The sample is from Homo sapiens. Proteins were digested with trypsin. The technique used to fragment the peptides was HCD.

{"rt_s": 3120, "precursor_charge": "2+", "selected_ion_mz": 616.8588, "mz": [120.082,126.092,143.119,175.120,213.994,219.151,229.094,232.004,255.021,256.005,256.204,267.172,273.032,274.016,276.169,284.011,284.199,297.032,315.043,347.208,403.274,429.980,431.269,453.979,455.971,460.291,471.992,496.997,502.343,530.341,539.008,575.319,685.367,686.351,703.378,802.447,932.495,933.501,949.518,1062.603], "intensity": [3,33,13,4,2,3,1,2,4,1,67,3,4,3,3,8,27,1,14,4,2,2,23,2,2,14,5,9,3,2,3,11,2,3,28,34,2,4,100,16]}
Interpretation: (ac)-KLFVQDLATR
Chance of being right: 0.98
Mods: acetylation on the N-terminus
Elemental formula: C56H93N15O16
Matched intensity: 78%
Organism: Homo sapiens
Neutral mass: 1231.703 Da
Peaks accounted for:
175.120  y1
276.169  y2
347.208  y3
460.291  y4
575.319  y5
703.378  y6
802.447  y7
949.518  y8
1062.603  y9
284.199  b2
431.269  b3
530.341  b4
685.367  y6-H2O
686.351  y6-NH3
932.495  y8-NH3
267.172  b2-NH3
143.119  a1
256.204  a2
403.274  a3
502.343  a4
120.082  imm F